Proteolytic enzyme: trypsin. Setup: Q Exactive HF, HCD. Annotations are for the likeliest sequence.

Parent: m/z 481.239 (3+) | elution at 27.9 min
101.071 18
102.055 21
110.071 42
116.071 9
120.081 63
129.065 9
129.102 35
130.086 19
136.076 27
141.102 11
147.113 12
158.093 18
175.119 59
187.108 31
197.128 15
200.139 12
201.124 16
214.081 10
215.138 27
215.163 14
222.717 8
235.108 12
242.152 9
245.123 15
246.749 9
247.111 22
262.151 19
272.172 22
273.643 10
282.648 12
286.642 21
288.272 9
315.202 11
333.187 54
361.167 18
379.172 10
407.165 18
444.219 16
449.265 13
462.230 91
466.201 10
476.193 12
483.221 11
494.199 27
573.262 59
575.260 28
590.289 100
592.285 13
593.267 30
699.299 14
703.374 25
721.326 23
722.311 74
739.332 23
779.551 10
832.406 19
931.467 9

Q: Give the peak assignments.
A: 175.119 y1 +R, 262.151 y2 +S, 333.187 y3 +A, 462.230 y4 +E, 590.289 y5 +Q, 703.374 y6 +I, 832.406 y7 +E, 739.332 b7, 245.123 y2-17, 444.219 y4-18, 573.262 y5-17, 286.642 y5-18^2+, 407.165 b4-17, 494.199 b5-17, 247.111 b5-18^2+, 592.285 b6-18, 593.267 b6-17, 721.326 b7-18, 722.311 b7-17, 361.167 b7-18^2+, 101.071 a1, 158.093 a2, 187.108 int. SV, 242.152 int. IQ, 102.055 immonium E, 110.071 immonium H

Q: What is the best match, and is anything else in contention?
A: QGTHSVEIQEASR
Est. probability: 99%